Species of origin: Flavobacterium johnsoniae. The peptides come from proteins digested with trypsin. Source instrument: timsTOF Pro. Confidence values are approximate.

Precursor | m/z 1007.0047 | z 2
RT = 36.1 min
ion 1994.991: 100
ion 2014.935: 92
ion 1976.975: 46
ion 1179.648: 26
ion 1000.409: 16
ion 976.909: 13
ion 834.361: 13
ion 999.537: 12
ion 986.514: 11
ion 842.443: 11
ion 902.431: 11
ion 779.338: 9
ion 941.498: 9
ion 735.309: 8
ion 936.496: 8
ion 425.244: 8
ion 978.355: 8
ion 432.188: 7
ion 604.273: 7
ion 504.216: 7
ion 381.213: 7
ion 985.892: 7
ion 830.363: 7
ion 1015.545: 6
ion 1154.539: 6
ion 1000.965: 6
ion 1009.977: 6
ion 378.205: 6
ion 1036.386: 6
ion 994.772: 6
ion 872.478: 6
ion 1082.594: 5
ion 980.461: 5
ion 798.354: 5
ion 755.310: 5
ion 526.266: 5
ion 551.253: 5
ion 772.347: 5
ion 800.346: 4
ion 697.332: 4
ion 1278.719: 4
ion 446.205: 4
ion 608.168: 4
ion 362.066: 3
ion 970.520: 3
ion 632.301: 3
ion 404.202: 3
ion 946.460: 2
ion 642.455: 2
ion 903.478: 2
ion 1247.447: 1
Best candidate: MAQTTSDVPITPAGVYSFK
P(correct): 0.90
Modifications: none
Formula: C90H141N21O29S
Theoretical neutral mass: 2011.9925 Da
Error: +1.2 ppm
Bond coverage: 6 of 18
Protein: Outer membrane protein beta-barrel domain-containing protein (Fjoh_1311, A5FKD0)
Residues: 109-127
Observed mass: 2011.995 Da
Order taken from the database: A2-T4, T5-D7, I10-Y16, S17-K19
Matched peaks: 381.213 -> y_3, 432.188 -> b_4, 526.266 -> y_4-H2O, 735.309 -> b_7, 834.361 -> b_8, 941.498 -> y_18²⁺, 1082.594 -> y_10, 1179.648 -> y_11, 1278.719 -> y_12